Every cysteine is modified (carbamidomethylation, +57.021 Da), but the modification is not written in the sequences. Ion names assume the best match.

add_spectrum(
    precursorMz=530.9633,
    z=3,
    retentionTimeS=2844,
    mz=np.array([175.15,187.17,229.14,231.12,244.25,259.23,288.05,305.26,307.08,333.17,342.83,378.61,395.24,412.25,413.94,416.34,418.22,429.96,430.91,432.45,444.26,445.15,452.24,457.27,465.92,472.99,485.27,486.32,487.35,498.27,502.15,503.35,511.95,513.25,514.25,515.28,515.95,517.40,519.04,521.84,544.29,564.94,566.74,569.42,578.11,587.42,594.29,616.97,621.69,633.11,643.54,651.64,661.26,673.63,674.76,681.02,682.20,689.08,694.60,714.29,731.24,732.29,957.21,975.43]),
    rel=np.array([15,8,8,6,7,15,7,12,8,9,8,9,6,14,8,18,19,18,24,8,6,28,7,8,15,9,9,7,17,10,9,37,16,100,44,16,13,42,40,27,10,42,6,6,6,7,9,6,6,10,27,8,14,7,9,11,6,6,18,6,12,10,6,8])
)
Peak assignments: 305.26 (y3), 418.22 (y4), 517.40 (y5), 259.23 (y5²⁺), 465.92 (y9²⁺), 564.94 (y11²⁺), 674.76 (y13²⁺), 661.26 (b6), 975.43 (b9), 587.42 (b11²⁺), 694.60 (b13²⁺), 187.17 (y2-NH3), 288.05 (y3-NH3), 445.15 (b4-H2O), 544.29 (b5-H2O), 731.24 (y7 or y14²⁺)
Best hit: EIGYVVAQDVVLTGK
Assignment confidence: very high
Runners-up: -
Modified residues: none
Mass error: +1.0 ppm
Bond coverage: 8 of 14
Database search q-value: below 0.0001
Precursor neutral mass: 1589.868 Da
Order not fixed by the main ion series: E1-I2, G3-Y4, A7-D9, G14-K15

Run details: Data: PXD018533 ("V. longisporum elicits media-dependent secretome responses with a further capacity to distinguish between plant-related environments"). The biological source of the sample is Verticillium longisporum. Enzymatic digestion was performed using trypsin. The instrument in this experiment was LTQ Orbitrap Velos; ions were fragmented by CID. Low-resolution MS/MS; allow 0.5 m/z on fragment masses.